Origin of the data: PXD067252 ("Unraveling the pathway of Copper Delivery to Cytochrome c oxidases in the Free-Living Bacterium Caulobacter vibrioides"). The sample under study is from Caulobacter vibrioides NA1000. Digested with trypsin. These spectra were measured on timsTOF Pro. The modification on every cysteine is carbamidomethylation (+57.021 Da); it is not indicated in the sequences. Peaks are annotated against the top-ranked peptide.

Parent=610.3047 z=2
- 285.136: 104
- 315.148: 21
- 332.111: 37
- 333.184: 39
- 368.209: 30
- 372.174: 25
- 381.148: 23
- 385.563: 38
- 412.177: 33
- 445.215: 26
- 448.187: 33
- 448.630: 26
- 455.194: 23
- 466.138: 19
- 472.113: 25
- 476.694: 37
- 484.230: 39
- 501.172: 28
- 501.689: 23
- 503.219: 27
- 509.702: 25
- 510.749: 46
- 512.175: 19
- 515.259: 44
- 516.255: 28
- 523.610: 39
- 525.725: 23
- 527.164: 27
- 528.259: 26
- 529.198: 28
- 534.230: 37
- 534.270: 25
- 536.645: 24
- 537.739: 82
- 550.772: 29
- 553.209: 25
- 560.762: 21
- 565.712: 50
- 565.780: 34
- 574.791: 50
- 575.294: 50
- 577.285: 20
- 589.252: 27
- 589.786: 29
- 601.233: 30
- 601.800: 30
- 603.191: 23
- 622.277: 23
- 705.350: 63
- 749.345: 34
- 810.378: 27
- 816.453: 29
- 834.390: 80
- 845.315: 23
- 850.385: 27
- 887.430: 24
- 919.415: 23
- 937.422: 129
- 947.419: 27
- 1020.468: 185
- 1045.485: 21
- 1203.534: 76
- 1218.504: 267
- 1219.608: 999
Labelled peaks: 333.184 (y3), 705.350 (y6), 834.390 (y7), 1020.468 (y8), 510.749 (y8++), 574.791 (y9++), 515.259 (b4), 887.430 (b7), 1045.485 (b9), 565.780 (y9-H2O++), 368.209 (b3-H2O), 601.800 (precursor-NH3++), 1219.608 (precursor), 575.294 (y9++ isotope)
Ranking:
* AKWEKEDTGR (confidence 99%)
Mods: none
Elemental formula: C52H82N16O18
Calculated monoisotopic mass: 1218.5993 Da
Error: -3.6 ppm
Intensity explained: 47%
Residues whose order the peaks leave open: K5-D7, T8-G9